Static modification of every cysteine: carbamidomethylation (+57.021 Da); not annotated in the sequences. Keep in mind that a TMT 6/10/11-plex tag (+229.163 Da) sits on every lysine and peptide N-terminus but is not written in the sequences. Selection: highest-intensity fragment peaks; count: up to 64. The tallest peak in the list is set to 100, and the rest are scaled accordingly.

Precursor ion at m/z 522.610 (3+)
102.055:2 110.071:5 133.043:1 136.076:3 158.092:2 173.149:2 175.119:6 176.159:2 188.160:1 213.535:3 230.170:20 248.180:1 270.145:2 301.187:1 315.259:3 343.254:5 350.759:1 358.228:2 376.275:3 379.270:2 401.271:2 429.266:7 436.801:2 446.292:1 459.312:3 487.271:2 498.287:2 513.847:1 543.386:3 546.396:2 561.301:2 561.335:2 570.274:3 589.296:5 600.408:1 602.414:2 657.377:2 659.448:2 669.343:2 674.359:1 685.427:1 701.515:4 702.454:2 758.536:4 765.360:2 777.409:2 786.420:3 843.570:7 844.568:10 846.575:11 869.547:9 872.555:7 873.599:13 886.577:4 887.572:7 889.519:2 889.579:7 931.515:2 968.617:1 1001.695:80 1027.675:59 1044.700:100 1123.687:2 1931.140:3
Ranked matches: {"AGACVTSESTVVR": "90%"}
Modified residues: only the fixed ones
Formula: C61[13C]4H113N18[15N]O23S
Calculated mass: 1564.8082 Da
Intensity explained: 12%
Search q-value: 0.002
Residues the ladder does not order: A1-G2, V5-T6, S7-E8, S9-V12
Peak annotations: 102.055: immonium E | 133.043: immonium C(cam) | 158.092: y1-NH3 | 175.119: y1 | 230.170: cleaved tag | 358.228: b2 | 401.271: a3 | 429.266: b3 | 561.301: a4 | 561.335: y5 | 589.296: b4 | 777.409: y7

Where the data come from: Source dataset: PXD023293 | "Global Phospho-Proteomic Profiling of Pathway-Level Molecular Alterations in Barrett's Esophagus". The biological source of the sample is Homo sapiens. Recorded for this sample: material: esophageal biopsy; multiplexed: Barrett's esophagus, paired adjacent normal and non-Barrett's control biopsies. Enzyme used for proteolysis: trypsin. The data come from Q Exactive HF-X. Where isotope peaks gave a fragment's charge, it was converted to its singly charged m/z.